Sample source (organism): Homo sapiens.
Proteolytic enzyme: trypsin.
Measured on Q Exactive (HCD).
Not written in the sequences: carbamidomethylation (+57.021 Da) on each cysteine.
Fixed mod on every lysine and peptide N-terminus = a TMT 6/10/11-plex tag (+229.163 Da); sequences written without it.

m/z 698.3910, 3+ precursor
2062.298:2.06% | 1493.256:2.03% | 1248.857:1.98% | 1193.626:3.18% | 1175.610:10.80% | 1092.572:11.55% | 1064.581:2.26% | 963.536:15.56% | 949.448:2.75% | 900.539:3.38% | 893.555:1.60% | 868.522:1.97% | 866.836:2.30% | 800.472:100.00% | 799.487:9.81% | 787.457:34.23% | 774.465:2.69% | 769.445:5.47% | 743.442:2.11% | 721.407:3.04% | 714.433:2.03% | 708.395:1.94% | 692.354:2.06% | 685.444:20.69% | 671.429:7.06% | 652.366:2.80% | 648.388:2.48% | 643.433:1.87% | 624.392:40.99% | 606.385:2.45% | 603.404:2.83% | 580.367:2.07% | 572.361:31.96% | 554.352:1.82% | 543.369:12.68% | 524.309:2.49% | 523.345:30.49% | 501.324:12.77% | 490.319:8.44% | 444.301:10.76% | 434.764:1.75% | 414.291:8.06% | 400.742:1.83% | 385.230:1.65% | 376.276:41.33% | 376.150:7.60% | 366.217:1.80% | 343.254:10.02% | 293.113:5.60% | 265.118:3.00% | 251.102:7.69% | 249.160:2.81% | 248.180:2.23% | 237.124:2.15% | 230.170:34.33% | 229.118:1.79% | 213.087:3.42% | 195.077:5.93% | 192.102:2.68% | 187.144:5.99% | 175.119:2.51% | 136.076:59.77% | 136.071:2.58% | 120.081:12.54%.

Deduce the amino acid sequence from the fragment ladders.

For precursor m/z 698.3910 and charge 3+: neutral mass 2092.151 Da.

y series, C-terminal end first, starting from the mass of water plus a proton (19.018):
y1 376.276: +357.258 = K(+229.16)
y2 523.345: +147.069 = F
y3 624.392: +101.047 = T
y4 787.457: +163.065 = Y
y5 900.539: +113.082 = L/I
What remains between the final y ion and the whole peptide (MH+)? 1192.62 = a stretch that the mass alone does not identify

Starting from a proton (1.007), the b series reads from the N-terminus:
b1 343.254: +342.247 = L/I with the terminal +229.16
b2 414.291: +71.037 = A
b3 501.324: +87.033 = S
b4 572.361: +71.037 = A
b5 685.444: +113.083 = L/I
b6 800.472: +115.028 = D
b7 963.536: +163.064 = Y
b8 1092.572: +129.036 = E
b9 1193.626: +101.054 = T

The match is LASALDYETLYTFK (calculated mass 2092.150 Da). Telling L from I takes more than these masses.

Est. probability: 0.99
Peak annotations:
| m/z | ion |
|---|---|
| 376.28 | y1 |
| 523.35 | y2 |
| 624.39 | y3 |
| 787.46 | y4 |
| 900.54 | y5 |
| 343.25 | b1 |
| 414.29 | b2 |
| 501.32 | b3 |
| 572.36 | b4 |
| 685.44 | b5 |
| 800.47 | b6 |
| 963.54 | b7 |
| 1092.57 | b8 |
| 1193.63 | b9 |
| 606.39 | y3-H2O |
| 769.45 | y4-H2O |
| 385.23 | y4-H2O^2 |
| 554.35 | b4-H2O |
| 1175.61 | b9-H2O |
| 1064.58 | a8 |
| 229.12 | internal LD |
| 237.12 | internal YT-CO |
| 265.12 | internal YT |
| 293.11 | internal YE |
| 120.08 | F immonium |
| 136.08 | Y immonium |
| 230.17 | intact tag |